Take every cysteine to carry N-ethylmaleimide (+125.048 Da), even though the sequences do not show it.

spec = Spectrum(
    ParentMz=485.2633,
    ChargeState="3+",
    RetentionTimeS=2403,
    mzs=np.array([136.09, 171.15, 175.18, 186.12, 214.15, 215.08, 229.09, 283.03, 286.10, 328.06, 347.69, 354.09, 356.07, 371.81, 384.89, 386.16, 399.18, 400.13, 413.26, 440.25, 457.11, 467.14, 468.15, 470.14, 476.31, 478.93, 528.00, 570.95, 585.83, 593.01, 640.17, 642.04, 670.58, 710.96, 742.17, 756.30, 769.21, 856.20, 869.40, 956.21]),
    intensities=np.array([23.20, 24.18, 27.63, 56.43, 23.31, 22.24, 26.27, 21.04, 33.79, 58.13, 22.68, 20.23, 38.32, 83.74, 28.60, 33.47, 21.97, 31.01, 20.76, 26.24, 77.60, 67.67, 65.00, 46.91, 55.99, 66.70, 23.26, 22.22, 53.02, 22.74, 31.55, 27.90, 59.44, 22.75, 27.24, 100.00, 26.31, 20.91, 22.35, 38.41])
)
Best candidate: LGIDVSGTAGIGHTR
Estimated confidence: very high, 99%
Other possibilities: none in contention
Formula: C61H104N20O21
Precursor mass error: -0.3 ppm
Matched intensity: 39%
Cleavages seen: 11 of 14
Neutral mass: 1452.768 Da
Residues the ladder does not order: G7-T8, G10-I11, H13-T14
Peak assignments: 175.18 y1+, 413.26 y3+, 470.14 y4+, 640.17 y6+, 356.07 y7++, 869.40 y9+, 956.21 y10+, 478.93 y10++, 528.00 y11++, 585.83 y12++, 670.58 y14++, 171.15 b2+, 399.18 b4+, 371.81 b8++, 642.04 b7+ or y13++

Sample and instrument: The proteins underwent trypsin digestion. Instrument = Orbitrap Fusion Lumos; fragmentation = HCD. Fragment m/z values are accurate only to about 0.5.